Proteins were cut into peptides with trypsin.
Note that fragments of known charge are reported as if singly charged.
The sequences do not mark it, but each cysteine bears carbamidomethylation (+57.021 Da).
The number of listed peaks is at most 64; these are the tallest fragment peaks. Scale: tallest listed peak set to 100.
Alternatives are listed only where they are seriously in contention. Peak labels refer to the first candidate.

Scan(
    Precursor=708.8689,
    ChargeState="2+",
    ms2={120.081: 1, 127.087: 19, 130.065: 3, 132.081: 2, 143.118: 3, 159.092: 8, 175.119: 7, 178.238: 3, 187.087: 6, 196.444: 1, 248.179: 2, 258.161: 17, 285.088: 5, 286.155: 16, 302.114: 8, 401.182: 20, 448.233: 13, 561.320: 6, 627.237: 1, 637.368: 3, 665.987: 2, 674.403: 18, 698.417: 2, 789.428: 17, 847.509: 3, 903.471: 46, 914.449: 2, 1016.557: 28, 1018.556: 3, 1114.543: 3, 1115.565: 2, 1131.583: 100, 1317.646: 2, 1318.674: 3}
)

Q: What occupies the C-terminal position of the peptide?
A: Arginine, written R.

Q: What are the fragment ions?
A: 159.092 [W immonium], 175.119 [y1], 258.161 [a2], 286.155 [b2], 302.114 [int(WD)], 401.182 [b3], 448.233 [y3], 561.320 [y4], 674.403 [y5], 789.428 [y6], 903.471 [y7], 1016.557 [y8], 1131.583 [y9]

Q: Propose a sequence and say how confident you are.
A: VWDINDLICLR (99%)

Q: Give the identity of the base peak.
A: The m/z 1131.583 peak is y9, meaning the last 9 residues (DINDLICLR), charge 1+.

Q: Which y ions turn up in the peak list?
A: y1, y3, y4, y5, y6, y7, y8 and y9.

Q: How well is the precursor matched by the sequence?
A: Against the calculated m/z of 708.8688, the error is +0.1 ppm.

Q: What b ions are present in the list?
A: b2 and b3.